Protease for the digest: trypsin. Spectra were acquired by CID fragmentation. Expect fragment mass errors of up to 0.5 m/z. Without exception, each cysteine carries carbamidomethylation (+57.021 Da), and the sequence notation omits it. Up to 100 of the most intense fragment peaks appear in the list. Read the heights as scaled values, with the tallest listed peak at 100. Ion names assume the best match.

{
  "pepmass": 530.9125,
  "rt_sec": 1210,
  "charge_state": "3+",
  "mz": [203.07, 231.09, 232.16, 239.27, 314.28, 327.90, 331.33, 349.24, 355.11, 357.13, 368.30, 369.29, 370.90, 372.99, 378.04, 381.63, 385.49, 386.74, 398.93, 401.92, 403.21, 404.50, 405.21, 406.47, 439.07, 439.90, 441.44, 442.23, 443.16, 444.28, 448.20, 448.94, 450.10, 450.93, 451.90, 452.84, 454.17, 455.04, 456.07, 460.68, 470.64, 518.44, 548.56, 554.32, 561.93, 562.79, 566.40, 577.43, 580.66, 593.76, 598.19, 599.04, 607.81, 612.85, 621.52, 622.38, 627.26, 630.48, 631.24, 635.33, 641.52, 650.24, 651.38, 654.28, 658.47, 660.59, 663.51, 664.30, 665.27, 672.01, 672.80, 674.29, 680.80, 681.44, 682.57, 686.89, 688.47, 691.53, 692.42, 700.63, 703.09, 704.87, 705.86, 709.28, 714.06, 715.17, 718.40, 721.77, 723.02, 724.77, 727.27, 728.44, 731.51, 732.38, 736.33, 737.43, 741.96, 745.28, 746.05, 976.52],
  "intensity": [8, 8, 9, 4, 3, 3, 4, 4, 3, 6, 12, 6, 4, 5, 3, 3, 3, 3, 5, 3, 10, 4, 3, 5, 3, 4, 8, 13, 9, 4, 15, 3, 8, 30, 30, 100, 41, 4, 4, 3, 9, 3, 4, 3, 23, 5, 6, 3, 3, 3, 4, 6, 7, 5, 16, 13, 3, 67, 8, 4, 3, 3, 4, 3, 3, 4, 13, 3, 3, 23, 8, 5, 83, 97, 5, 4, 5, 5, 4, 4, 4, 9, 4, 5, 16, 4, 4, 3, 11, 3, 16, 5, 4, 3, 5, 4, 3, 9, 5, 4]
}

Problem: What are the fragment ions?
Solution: 349.24 y3; 368.30 y6^2; 561.93 y9^2; 630.48 y10^2; 680.80 y11^2; 454.17 y11^3; 745.28 y12^2; 231.09 b2; 598.19 b5; 727.27 b6; 723.02 b12^2; 663.51 b11-18^2; 714.06 b12-18^2; 203.07 a2; 621.52 y10-18^2 or b10^2; 672.01 y11-18^2 or b11^2; 728.44 b6+i

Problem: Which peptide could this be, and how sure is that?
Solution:
1. TETHEEERTETTK	high, 99%

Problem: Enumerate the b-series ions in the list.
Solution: b2, b5, b6 and b12.